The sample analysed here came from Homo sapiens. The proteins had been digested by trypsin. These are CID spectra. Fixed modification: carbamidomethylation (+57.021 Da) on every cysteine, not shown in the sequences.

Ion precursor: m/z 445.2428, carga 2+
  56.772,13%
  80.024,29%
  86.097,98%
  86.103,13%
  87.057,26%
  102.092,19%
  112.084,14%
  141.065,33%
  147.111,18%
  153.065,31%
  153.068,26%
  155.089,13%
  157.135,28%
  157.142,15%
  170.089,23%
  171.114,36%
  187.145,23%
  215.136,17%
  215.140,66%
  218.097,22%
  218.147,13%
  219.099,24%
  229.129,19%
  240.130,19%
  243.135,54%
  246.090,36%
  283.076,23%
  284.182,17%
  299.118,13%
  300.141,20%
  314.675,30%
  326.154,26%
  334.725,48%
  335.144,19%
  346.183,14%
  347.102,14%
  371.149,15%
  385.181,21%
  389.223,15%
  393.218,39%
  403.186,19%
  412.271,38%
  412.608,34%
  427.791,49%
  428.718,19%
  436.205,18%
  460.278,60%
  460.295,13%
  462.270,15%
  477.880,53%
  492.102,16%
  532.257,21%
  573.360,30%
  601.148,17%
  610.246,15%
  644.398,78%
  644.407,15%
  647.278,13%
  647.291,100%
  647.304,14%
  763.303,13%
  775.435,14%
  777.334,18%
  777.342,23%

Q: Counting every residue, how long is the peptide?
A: 8 residues long.

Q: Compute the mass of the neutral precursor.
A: 888.471 Da [(m/z − 1.00728) × 2].

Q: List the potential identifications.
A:
1. NMAIVDVK (98%)

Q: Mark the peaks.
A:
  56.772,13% none
  80.024,29% none
  86.097,98% immonium L/I
  86.103,13% none
  87.057,26% a1
  102.092,19% none
  112.084,14% none
  141.065,33% none
  147.111,18% y1
  153.065,31% none
  153.068,26% none
  155.089,13% none
  157.135,28% none
  157.142,15% none
  170.089,23% none
  171.114,36% none
  187.145,23% none
  215.136,17% none
  215.140,66% none
  218.097,22% a2
  218.147,13% none
  219.099,24% none
  229.129,19% none
  240.130,19% none
  243.135,54% none
  246.090,36% b2
  283.076,23% none
  284.182,17% none
  299.118,13% b3-H2O
  300.141,20% none
  314.675,30% none
  326.154,26% none
  334.725,48% none
  335.144,19% none
  346.183,14% none
  347.102,14% none
  371.149,15% none
  385.181,21% none
  389.223,15% none
  393.218,39% none
  403.186,19% none
  412.271,38% none
  412.608,34% none
  427.791,49% none
  428.718,19% none
  436.205,18% none
  460.278,60% y4
  460.295,13% none
  462.270,15% none
  477.880,53% none
  492.102,16% none
  532.257,21% none
  573.360,30% y5
  601.148,17% none
  610.246,15% none
  644.398,78% y6
  644.407,15% none
  647.278,13% none
  647.291,100% none
  647.304,14% none
  763.303,13% none
  775.435,14% y7
  777.334,18% none
  777.342,23% none

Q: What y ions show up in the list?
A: y1, y4, y5, y6 and y7.